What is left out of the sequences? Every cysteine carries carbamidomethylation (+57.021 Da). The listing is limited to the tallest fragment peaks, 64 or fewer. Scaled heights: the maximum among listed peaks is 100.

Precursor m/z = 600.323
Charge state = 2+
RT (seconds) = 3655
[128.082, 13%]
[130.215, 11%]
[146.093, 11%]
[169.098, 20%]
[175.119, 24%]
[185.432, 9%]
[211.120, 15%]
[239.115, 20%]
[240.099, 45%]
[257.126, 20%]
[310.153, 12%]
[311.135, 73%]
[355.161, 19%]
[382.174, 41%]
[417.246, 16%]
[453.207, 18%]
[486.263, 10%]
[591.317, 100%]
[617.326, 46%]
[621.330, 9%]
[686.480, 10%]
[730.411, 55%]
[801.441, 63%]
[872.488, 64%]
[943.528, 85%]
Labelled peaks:
175.119 y1
239.115 b2-H2O
240.099 b2-NH3
257.126 b2
310.153 b3-H2O
311.135 b3-NH3
382.174 b4-NH3
417.246 y3
453.207 b5-NH3
591.317 precursor-H2O²⁺
617.326 y5
730.411 y6
801.441 y7
872.488 y8
943.528 y9
Possible sequences:
1. QQAAALAELER (very high, 99%)
Mods: none | Molecular formula: C50H86N16O18 | Theoretical neutral mass: 1198.6306 Da | Share of listed intensity explained: 84% | Organism: Hypsibius exemplaris | Observed mass: 1198.631 Da

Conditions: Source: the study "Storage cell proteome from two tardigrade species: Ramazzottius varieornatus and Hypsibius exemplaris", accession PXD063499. The study's record names Ramazzottius varieornatus and Hypsibius exemplaris. Experimental condition: material: storage cells; treatment: starved 48 h. The sample was digested using trypsin. Instrument: Orbitrap Exploris 480 (fragmentation by HCD).